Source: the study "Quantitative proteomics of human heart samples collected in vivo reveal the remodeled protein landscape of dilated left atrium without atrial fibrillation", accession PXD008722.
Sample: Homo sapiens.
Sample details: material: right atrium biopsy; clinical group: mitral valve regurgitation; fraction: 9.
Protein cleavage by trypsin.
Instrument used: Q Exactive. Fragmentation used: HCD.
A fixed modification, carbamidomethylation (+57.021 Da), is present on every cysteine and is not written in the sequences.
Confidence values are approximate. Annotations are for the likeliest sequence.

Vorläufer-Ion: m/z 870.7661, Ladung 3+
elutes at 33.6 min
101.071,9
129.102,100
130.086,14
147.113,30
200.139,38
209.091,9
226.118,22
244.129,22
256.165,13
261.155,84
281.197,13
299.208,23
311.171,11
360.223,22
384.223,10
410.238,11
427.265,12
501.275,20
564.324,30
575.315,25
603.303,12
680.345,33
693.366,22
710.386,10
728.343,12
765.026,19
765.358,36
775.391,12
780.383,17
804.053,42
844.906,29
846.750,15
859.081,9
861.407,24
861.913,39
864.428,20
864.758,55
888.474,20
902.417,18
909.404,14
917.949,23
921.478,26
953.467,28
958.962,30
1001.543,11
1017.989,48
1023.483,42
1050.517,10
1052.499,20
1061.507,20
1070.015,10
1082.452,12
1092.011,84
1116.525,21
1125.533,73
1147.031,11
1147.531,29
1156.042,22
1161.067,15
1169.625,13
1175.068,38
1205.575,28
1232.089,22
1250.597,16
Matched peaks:
147.113: y1
261.155: y2
360.223: y3
575.315: y5
775.391: y7
888.474: y8
780.383: y14^2
844.906: y15^2
680.345: b5
861.913: b14^2
129.102: y1-H2O
130.086: y1-NH3
244.129: y2-NH3
864.758: parent-H2O^3
101.071: imm(Q)
Possible peptides:
1) RIQH(ox)ELEEAEERADIAESQVNK (outside chance, 35%)
Precursor neutral mass: 2609.276 Da